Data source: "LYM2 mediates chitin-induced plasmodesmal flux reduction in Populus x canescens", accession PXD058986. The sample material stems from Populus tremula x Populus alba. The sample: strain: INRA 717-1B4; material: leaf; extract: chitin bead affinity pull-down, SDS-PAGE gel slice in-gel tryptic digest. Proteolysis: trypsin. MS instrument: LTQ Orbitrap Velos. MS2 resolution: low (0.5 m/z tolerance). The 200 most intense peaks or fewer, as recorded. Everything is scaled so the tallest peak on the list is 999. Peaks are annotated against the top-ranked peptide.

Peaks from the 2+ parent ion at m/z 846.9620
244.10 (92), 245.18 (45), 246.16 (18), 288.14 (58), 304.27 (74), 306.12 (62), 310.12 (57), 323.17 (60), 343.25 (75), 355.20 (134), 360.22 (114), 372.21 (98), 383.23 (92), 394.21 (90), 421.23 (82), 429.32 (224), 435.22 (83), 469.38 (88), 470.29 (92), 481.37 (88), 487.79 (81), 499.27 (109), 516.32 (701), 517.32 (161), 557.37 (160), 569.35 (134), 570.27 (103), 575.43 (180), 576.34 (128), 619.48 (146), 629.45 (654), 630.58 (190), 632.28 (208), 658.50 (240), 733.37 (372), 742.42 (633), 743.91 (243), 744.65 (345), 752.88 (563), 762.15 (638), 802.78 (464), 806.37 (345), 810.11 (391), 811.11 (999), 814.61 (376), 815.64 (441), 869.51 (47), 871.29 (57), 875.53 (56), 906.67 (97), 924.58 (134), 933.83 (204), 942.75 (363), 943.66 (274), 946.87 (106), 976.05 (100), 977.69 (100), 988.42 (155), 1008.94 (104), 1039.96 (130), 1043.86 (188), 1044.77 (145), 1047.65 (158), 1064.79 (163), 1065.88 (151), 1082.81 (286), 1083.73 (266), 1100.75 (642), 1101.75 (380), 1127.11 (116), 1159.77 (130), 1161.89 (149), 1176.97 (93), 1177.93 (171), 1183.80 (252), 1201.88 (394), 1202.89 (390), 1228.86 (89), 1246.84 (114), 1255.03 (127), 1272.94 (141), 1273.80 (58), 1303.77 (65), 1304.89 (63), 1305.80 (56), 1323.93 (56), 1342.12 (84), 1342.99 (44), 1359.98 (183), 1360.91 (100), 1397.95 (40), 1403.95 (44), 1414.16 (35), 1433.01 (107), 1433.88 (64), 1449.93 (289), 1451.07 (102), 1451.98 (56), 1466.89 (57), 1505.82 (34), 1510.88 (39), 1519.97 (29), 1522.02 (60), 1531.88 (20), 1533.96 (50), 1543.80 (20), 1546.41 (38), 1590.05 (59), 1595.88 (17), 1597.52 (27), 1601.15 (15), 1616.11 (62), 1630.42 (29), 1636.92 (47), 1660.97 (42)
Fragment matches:
* 244.10 = y2
* 372.21 = y3
* 429.32 = y4
* 516.32 = y5
* 629.45 = y6
* 742.42 = y7
* 942.75 = y9
* 1043.86 = y10
* 1100.75 = y11
* 1201.88 = y12
* 1272.94 = y13
* 1359.98 = y14
* 762.15 = y15^2
* 421.23 = b4
* 1064.79 = b11
* 1177.93 = b12
* 1449.93 = b15
* 355.20 = y3-NH3
* 499.27 = y5-NH3
* 924.58 = y9-H2O
* 1082.81 = y11-H2O
* 1183.80 = y12-H2O
* 1505.82 = y15-NH3
* 575.43 = b6-H2O
* 632.28 = b7-H2O
* 733.37 = b8-H2O
* 1159.77 = b12-H2O
* 1246.84 = b13-H2O
* 1303.77 = b14-H2O
* 306.12 = a3
* 517.32 = y5 iso1
* 630.58 = y6 iso1
* 943.66 = y9 iso1
* 1044.77 = y10 iso1
* 1101.75 = y11 iso1
* 1273.80 = y13 iso1
* 1304.89 = b14-H2O iso1
* 1360.91 = y14 iso1
* 1451.07 = b15 iso1
Candidate: VAYSATGTVTLLSGQPK
Conf.: confident, 99%
Modifications: none
Chemical formula: C75H125N19O25
Calculated mass: 1691.9094 Da
Neutral mass: 1691.909 Da
Residues the ladder does not order: V1-A2, V9-T10, P16-K17